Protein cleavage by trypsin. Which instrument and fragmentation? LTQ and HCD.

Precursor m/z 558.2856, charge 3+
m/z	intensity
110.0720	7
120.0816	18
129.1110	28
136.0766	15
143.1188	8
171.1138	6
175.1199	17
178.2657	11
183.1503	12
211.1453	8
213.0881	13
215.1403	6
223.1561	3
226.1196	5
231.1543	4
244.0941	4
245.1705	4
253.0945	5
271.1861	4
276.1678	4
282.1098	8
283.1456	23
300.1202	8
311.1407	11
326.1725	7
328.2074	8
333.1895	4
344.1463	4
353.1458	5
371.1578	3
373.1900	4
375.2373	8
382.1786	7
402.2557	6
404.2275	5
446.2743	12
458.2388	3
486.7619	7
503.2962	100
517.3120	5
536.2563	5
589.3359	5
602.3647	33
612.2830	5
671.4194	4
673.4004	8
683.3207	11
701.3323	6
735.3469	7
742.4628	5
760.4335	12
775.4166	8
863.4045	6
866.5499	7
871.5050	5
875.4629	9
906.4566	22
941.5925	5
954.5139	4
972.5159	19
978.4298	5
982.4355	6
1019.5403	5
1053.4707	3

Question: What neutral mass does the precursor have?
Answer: 1671.835 Da, found by subtracting 1.00728 from the m/z and multiplying the difference by 3.

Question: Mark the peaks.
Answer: 175.1199 is y1, 276.1678 is y2, 375.2373 is y3, 446.2743 is y4, 503.2962 is y5, 602.3647 is y6, 673.4004 is y7, 760.4335 is y8, 875.4629 is y9, 972.5159 is y10, 486.7619 is y10++, 311.1407 is b2, 382.1786 is b3, 701.3323 is b6, 954.5139 is y10-H2O, 536.2563 is b5-H2O, 683.3207 is b6-H2O, 982.4355 is b9-H2O, 1053.4707 is b10-H2O, 283.1456 is a2, 143.1188 is int. AV-CO, 171.1138 is int. AV, 213.0881 is int. PD, 282.1098 is int. PDS-H2O, 300.1202 is int. PDS, 371.1578 is int. PDSA, 120.0816 is immonium F, 136.0766 is immonium Y

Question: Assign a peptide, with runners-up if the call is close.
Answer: {"FYAATFPDSAVGAVTR": "99%"}

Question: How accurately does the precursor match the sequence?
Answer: The m/z calculates to 558.2825, so the error is +5.6 ppm.